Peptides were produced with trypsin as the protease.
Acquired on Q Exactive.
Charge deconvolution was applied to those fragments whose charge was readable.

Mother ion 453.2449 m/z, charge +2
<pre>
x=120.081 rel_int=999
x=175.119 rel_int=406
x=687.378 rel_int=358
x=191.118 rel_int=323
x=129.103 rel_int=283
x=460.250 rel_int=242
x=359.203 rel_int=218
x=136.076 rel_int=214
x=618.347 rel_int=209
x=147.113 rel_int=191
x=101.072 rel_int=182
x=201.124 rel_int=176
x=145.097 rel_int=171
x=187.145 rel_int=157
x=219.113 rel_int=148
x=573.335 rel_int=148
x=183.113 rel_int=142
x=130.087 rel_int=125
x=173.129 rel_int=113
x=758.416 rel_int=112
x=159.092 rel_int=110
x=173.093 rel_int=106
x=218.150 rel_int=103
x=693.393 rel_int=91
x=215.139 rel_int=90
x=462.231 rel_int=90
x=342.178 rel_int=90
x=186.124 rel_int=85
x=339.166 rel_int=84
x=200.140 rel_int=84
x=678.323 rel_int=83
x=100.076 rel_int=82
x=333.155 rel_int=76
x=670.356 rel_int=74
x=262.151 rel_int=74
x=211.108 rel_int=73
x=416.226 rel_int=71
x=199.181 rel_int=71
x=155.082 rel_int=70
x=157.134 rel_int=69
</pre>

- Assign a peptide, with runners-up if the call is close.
  FANLTPSR (99%)

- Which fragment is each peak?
  120.081 (Imm-F), 175.119 (y1), 187.145 (internal LT-CO), 191.118 (a2), 215.139 (internal LT), 219.113 (b2), 262.151 (y2), 333.155 (b3), 342.178 (y3-NH3), 359.203 (y3), 460.250 (y4), 573.335 (y5), 670.356 (y6-NH3), 687.378 (y6), 758.416 (y7)